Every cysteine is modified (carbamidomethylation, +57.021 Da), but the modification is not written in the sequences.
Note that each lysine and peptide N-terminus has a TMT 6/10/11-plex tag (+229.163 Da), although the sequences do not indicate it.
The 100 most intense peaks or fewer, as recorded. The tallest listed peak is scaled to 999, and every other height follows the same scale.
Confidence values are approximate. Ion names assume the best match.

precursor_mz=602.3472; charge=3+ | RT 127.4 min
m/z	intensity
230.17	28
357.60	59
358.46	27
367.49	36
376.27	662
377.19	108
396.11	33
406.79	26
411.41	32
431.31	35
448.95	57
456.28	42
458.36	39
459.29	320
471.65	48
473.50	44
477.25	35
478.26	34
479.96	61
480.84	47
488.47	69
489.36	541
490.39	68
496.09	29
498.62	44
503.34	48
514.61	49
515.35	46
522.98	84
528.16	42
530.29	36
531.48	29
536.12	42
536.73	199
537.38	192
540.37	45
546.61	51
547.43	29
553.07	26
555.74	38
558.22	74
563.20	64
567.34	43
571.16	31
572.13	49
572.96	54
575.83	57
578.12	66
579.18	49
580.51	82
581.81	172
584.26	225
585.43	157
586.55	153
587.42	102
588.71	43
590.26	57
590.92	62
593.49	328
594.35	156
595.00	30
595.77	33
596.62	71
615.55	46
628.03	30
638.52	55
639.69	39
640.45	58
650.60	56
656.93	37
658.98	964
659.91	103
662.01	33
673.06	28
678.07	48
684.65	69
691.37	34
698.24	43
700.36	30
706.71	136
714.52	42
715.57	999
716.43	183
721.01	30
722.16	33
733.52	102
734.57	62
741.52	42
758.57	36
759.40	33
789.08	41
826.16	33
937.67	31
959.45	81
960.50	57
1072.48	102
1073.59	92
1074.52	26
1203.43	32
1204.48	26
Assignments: 376.27 -> y1 | 536.73 -> y7 2+ | 715.57 -> b10 2+ | 733.52 -> b4 | 734.57 -> b4 isotope | 959.45 -> b6 or y6 | 1072.48 -> y7
Top hit: M[Oxidation]IENLLDLNQK (prob. 0.70)

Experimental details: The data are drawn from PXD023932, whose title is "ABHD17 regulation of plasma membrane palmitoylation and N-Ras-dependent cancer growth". Organism: Homo sapiens. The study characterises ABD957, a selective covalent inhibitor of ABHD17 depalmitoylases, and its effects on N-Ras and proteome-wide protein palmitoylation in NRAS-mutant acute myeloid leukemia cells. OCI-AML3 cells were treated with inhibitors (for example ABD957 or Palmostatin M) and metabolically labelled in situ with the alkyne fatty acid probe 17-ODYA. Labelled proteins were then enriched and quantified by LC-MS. Sample conditions: strain: OCI-AML3; material: cells. Protease: trypsin. The peptide ions were fragmented by CID. Fragments were measured at unit resolution, so match them within 0.5 m/z.